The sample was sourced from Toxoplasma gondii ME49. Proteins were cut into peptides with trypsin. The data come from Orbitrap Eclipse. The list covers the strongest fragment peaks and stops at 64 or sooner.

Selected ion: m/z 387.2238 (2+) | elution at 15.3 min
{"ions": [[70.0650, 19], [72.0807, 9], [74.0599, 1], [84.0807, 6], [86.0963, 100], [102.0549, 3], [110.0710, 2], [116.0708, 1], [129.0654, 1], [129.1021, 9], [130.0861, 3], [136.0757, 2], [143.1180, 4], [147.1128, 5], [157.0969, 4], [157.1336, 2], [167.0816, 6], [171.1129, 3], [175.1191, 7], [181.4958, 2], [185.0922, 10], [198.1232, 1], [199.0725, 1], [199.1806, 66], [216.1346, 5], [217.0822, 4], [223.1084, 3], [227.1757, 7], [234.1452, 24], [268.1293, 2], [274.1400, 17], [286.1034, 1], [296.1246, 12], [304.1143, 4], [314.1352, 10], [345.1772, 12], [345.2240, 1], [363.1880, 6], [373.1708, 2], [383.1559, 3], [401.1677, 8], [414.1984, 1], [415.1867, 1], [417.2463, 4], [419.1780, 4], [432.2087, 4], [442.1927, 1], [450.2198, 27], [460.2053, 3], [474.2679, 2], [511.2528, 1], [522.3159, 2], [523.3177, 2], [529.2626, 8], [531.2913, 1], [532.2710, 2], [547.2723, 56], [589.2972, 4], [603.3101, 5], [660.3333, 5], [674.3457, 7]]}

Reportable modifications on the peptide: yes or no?
No, there is none to report.

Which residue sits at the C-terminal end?
K, lysine.

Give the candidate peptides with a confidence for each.
- LIPSESK (0.99)

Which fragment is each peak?
147.1128,y1
234.1452,y2
363.1880,y3
450.2198,y4
547.2723,y5
274.1400,y5++
227.1757,b2
129.1021,y1-H2O
130.0861,y1-NH3
216.1346,y2-H2O
345.1772,y3-H2O
432.2087,y4-H2O
529.2626,y5-H2O
199.1806,a2
157.0969,internal PS-CO
167.0816,internal PS-H2O
185.0922,internal PS
199.0725,internal SE-H2O
217.0822,internal SE
286.1034,internal SES-H2O
296.1246,internal PSE-H2O
304.1143,internal SES
314.1352,internal PSE
401.1677,internal PSES
70.0650,imm(P)
84.0807,imm(K-NH3)
86.0963,imm(L/I)
102.0549,imm(E)
Probably mixed in: VAADIER (2+), giving b2 171.1129, y1 175.1191, y3 417.2463, y4 532.2710, y5 603.3101, y6 674.3457